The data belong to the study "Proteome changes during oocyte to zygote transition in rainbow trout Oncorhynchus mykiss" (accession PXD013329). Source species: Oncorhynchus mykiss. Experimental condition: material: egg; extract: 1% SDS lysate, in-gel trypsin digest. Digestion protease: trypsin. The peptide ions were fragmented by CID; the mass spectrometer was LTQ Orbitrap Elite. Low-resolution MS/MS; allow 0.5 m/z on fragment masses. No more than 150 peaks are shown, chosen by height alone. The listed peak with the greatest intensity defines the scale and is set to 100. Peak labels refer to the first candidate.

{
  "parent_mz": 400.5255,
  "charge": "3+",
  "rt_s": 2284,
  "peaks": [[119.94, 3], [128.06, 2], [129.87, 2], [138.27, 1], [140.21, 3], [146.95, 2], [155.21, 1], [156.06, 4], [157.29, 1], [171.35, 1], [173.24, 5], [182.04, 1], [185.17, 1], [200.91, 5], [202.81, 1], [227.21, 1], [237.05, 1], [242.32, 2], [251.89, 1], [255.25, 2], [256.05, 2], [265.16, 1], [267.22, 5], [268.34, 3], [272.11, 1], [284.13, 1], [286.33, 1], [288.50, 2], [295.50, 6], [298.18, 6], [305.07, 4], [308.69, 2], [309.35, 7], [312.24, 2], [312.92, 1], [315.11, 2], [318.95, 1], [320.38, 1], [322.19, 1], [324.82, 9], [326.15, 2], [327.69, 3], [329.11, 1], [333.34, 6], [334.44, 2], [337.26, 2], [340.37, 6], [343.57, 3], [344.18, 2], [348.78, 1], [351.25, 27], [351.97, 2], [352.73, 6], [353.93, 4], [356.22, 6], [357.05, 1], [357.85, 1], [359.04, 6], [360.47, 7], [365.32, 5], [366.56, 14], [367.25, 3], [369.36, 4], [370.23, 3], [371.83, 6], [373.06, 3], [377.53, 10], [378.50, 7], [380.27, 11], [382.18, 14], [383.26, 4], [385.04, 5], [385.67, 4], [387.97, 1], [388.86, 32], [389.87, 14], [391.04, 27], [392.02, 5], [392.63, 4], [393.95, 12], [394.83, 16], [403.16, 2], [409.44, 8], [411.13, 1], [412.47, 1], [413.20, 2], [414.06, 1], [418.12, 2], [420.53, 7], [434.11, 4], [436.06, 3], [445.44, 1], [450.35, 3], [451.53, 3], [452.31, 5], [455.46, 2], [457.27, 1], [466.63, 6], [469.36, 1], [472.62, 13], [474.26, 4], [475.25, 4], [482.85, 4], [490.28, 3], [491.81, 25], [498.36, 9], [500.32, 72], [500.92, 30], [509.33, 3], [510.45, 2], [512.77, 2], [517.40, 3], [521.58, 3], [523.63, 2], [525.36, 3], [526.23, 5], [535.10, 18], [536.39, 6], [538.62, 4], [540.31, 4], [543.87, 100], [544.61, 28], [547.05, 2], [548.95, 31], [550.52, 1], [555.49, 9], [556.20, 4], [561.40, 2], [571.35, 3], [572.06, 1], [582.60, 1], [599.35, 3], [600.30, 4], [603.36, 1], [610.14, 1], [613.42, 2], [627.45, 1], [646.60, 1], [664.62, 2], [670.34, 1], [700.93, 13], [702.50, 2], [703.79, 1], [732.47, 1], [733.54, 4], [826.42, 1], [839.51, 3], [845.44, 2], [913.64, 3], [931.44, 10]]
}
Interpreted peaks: 340.37 y3 +AIH, 555.49 y5 +SQ, 839.51 y7 +HF, 500.32 y8^2 +C(+57.02), 543.87 y9^2 +S, 498.36 b4, 366.56 b6^2 +FS, 931.44 b8 +QA, 535.10 y9-H2O^2, 173.24 a2, 394.83 parent-H2O^3
Leading candidate: LSC(+57.02)HFSQAIH
Certainty: high
Chemical formula: C52H78N16O15S
Monoisotopic mass: 1198.5553 Da
Matched intensity: 29%
Backbone bonds with an ion: 8 of 9
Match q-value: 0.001
Neutral mass: 1198.555 Da
Specificity: one end was not made by the enzyme